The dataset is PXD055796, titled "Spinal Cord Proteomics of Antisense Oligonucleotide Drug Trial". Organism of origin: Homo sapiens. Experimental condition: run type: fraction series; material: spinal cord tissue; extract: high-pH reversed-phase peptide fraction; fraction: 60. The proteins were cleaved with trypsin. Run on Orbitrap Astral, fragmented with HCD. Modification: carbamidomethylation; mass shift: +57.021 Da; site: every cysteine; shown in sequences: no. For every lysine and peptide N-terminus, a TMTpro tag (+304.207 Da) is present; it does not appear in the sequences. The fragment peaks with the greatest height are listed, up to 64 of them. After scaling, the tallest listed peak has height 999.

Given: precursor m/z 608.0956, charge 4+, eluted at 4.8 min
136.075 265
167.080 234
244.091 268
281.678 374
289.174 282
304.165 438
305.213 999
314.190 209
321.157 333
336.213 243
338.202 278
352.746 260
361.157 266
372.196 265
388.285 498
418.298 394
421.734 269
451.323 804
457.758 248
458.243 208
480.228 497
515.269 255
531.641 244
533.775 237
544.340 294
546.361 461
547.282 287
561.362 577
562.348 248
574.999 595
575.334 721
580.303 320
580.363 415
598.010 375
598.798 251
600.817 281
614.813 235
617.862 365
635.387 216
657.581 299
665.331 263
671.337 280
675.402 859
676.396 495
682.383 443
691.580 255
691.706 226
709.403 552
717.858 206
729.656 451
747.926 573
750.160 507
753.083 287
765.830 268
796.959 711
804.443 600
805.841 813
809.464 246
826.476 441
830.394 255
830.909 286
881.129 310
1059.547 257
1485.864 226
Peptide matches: {"LQEEIDQKQEEK": "99%"}
Mods: only the fixed ones
Chemical formula: C87[13C]21H180N20[15N]6O35
Calculated monoisotopic mass: 2428.3631 Da
Error: -4.0 ppm
Share of listed intensity explained: 32%
Backbone bonds with an ion: 9 of 11
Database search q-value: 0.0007
Protein match: Pleckstrin homology domain-containing family A member 4 (PLEKHA4, Q9H4M7)
Taxon: Homo sapiens
Order taken from the database: I5-Q7
What each peak is:
281.678 y(2)-18^2
305.213 tag ion
418.298 b(1)
451.323 y(1)
546.361 b(2)
562.348 y(2)-18
580.363 y(2)
635.387 y(5)^2
675.402 b(3)
676.396 int(DQK)
709.403 y(3)
747.926 y(7)-18^2
796.959 b(8)^2
804.443 b(4)